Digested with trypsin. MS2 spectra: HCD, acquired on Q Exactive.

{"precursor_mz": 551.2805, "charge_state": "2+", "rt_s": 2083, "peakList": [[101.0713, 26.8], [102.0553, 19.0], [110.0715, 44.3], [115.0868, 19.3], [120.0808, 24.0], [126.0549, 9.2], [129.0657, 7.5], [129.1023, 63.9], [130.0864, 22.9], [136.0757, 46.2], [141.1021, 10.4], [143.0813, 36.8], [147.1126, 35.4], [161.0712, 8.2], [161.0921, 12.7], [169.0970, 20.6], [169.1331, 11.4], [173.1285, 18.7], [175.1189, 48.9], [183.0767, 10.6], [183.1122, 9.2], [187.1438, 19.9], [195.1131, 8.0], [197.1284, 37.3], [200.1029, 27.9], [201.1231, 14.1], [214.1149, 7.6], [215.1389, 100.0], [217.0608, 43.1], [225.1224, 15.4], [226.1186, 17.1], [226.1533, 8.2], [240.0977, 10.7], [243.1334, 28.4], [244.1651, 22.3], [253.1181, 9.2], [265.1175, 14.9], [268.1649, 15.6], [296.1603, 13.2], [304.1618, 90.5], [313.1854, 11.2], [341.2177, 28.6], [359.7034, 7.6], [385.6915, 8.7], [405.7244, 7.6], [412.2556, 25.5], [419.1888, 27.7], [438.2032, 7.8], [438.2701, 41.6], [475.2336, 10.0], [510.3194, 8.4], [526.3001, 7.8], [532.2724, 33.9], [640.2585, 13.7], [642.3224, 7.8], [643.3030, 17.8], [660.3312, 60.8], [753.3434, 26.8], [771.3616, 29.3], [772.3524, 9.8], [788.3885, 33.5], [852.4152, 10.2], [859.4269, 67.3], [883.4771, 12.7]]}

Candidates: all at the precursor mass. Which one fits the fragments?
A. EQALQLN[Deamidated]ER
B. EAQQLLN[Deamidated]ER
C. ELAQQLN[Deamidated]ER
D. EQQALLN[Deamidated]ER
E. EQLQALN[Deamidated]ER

Option C: ELAQQLN[Deamidated]ER. Matched ions (b and y): 5 for A, 4 for B, 8 for C, 4 for D and 4 for E.

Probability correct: 99%
Peak identities:
Imm-Q	101.07
a1	102.06
y1	175.12
a2	215.14
b2-H2O	225.12
b2	243.13
b3-H2O	296.16
y2	304.16
internal-LAQ	313.19
y6-H2O++	385.69
y3	419.19
y4	532.27
y5-H2O	642.32
y5-NH3	643.30
y5	660.33
y6-NH3	771.36
y6	788.39
y7	859.43